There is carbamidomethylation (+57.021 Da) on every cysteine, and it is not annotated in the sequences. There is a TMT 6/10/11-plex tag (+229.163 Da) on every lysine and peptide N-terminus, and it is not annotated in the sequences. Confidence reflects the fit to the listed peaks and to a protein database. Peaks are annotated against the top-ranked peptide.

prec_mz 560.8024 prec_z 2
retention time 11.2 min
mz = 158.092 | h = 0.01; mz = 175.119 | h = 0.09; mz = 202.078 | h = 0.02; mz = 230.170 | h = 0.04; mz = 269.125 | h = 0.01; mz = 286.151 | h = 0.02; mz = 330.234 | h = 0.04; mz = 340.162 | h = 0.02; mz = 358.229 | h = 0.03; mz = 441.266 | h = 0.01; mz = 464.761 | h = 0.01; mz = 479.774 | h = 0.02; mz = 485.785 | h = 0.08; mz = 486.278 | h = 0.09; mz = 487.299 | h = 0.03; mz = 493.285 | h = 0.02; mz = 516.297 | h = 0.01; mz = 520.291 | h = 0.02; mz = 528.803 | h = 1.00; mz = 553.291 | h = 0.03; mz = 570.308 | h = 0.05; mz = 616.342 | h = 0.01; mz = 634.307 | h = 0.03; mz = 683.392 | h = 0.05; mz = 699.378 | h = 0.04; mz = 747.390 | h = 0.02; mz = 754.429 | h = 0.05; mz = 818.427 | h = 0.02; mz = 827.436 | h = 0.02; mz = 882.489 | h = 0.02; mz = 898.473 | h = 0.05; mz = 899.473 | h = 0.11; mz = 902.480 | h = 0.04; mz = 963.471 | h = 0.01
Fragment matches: 158.092 [y1-NH3], 175.119 [y1], 230.170 [tag ion], 286.151 [y2-NH3], 330.234 [a1], 358.229 [b1], 441.266 [b2-CH4SO], 487.299 [y4], 528.803 [precursor-CH4SO^2], 570.308 [b3-CH4SO], 616.342 [y5], 634.307 [b3], 683.392 [b4-CH4SO], 699.378 [y6-CH4SO], 747.390 [b4], 754.429 [b5-CH4SO], 818.427 [b5], 882.489 [b6-CH4SO]
First choice: QM(ox)EIAQR, 90%
Precursor mass error: -0.6 ppm
Intensity explained: 74%
Residues whose order the peaks leave open: none

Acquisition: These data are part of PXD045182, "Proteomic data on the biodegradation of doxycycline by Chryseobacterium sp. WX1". The material is from Chryseobacterium sp. P567. The digest was prepared with trypsin. Acquisition: HCD on Orbitrap Exploris 480.